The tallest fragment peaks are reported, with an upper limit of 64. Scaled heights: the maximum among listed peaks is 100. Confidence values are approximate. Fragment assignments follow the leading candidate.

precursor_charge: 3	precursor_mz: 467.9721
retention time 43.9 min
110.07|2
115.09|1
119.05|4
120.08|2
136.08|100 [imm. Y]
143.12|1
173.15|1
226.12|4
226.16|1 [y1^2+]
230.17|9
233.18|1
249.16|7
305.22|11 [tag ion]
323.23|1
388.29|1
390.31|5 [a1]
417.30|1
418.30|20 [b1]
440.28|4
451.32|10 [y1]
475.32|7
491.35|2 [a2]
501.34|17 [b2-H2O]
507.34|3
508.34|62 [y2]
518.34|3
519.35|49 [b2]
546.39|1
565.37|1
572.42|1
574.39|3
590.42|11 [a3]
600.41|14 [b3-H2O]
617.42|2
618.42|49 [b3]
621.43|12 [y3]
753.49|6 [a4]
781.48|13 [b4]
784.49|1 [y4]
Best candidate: [+304.2071]-LTVYLGK[+304.2071]
ID confidence: firm
Mods: a TMTpro tag on the N-terminus and a TMTpro tag on K7
Calculated monoisotopic mass: 1400.8888 Da
Intensity explained: 86%
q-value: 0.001
Observed mass: 1400.894 Da
Residues the ladder does not order: none

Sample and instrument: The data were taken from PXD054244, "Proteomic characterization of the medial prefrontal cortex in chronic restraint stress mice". Sample organism: Mus musculus. The digestion used trypsin. Source instrument: Orbitrap Fusion Lumos.